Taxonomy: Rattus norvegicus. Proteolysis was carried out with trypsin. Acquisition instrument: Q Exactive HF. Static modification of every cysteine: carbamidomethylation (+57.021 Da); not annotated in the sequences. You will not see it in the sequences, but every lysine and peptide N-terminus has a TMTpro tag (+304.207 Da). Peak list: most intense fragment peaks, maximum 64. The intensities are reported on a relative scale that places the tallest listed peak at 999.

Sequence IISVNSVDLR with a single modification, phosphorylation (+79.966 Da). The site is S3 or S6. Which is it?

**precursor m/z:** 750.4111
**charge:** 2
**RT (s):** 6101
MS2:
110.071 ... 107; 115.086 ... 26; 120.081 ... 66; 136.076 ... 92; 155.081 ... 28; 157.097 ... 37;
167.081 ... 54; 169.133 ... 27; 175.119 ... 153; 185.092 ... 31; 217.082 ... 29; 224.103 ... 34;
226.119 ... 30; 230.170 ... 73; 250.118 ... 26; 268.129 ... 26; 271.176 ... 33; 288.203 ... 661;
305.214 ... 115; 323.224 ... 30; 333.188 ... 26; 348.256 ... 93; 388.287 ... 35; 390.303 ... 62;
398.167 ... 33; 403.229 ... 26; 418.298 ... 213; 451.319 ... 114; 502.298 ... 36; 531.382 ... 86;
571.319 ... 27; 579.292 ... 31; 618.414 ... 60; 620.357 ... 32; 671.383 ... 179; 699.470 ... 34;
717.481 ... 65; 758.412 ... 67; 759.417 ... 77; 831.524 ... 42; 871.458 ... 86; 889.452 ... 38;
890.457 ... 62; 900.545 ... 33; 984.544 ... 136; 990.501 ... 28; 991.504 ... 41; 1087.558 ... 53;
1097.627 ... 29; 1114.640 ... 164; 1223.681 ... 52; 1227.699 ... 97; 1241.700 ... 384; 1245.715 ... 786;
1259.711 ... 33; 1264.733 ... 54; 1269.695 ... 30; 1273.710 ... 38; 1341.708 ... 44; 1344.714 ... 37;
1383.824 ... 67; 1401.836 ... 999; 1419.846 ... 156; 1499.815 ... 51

The modification is assigned to S6: IISVNS[Phospho]VDLR. It is S6, and not S3, that fits b3 at 618.414, b4 at 717.481 and b5 at 831.524.

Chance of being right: 99%
Peaks accounted for:
- 175.12: y1
- 271.18: y2-NH3
- 288.20: y2
- 305.21: whole tag
- 390.30: a1
- 403.23: y3
- 418.30: b1
- 502.30: y4
- 531.38: b2
- 571.32: y5-H3PO4
- 618.41: b3
- 699.47: b4-H2O
- 717.48: b4
- 831.52: b5
- 871.46: y8-H3PO4
- 900.55: b6-H3PO4
- 984.54: y9-H3PO4
- 1114.64: b8-H3PO4
- 1499.82: precursor